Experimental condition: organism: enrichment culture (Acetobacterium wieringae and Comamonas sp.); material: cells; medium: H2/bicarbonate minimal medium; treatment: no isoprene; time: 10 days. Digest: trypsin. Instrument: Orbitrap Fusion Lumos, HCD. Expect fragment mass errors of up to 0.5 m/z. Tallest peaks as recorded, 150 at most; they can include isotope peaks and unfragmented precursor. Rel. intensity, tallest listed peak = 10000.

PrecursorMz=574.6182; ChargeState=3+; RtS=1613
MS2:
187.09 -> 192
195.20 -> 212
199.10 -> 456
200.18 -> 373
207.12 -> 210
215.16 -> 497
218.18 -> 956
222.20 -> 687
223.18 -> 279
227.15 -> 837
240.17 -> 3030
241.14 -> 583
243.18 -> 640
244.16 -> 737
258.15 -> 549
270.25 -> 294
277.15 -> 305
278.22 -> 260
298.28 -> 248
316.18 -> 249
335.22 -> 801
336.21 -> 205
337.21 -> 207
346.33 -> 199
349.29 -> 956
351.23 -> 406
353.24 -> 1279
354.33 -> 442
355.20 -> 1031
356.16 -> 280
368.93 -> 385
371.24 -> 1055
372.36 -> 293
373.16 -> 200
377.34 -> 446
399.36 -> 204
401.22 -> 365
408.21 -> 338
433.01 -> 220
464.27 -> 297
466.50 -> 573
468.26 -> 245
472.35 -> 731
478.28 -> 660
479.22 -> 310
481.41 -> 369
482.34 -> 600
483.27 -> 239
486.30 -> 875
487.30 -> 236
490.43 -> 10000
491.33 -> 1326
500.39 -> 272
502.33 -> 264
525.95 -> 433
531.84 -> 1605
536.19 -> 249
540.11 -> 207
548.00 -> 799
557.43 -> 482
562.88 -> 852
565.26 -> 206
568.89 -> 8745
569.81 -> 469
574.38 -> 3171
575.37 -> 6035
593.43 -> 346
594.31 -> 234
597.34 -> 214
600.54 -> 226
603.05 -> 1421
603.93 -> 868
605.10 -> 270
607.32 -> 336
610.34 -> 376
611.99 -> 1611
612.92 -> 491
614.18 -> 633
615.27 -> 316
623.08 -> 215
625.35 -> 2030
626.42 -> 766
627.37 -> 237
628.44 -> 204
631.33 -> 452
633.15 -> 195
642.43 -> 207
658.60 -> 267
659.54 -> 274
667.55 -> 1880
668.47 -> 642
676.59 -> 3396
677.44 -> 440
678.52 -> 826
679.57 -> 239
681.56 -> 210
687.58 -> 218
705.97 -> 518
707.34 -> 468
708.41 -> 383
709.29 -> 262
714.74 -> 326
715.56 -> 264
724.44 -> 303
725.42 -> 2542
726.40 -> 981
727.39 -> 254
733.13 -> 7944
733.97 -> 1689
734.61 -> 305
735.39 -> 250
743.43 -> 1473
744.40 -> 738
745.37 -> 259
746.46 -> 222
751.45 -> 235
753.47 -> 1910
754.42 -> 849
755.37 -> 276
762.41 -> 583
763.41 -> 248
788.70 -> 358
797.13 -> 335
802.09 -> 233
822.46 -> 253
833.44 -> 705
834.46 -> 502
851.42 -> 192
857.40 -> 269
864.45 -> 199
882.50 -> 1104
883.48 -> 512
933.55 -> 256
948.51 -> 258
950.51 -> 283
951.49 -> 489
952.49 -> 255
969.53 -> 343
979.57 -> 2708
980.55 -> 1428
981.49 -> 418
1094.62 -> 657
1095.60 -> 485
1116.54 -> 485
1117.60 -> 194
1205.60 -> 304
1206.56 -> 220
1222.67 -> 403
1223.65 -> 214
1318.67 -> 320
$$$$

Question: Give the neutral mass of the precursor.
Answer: The neutral mass is 1720.833 Da, from (m/z − 1.00728) × 3.

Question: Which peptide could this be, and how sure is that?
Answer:
  EKLEQDPEKFEMAK (99%)

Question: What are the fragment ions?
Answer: 490.43 (y8(2+)), 568.89 (precursor-H2O(3+)), 733.13 (y12(2+)), 676.59 (y11(2+)), 979.57 (y8), 725.42 (b6-H2O), 625.35 (y5), 753.47 (y6), 667.55 (y11-H2O(2+)), 611.99 (y10(2+)), 531.84 (y13(3+)), 743.43 (b6), 980.55 (y8+i), 603.05 (y10-H2O(2+)), 353.24 (b3-H2O), 882.50 (y7), 371.24 (b3), 218.18 (y2), 349.29 (y3), 754.42 (y6+i), 678.52 (b11-H2O(2+)), 626.42 (y5+i), 744.40 (b6+i), 478.28 (y4), 1094.62 (y9), 258.15 (b2), 883.48 (y7+i), 1095.60 (y9+i), 1222.67 (y10), 610.34 (b5-H2O), 969.53 (b8), 607.32 (y5-H2O), 500.39 (b4), 1223.65 (y10+i)

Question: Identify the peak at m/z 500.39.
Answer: The ion b4 accounts for m/z 500.39: the first 4 residues (EKLE), charge 1+.

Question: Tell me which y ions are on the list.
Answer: y2, y3, y4, y5, y6, y7, y8, y9, y10, y11, y12 and y13.

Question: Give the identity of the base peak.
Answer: m/z 490.43 is identified as y8(2+), representing the last 8 residues (PEKFEMAK), charge 2+.

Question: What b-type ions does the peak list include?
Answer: b2, b3, b4, b6 and b8.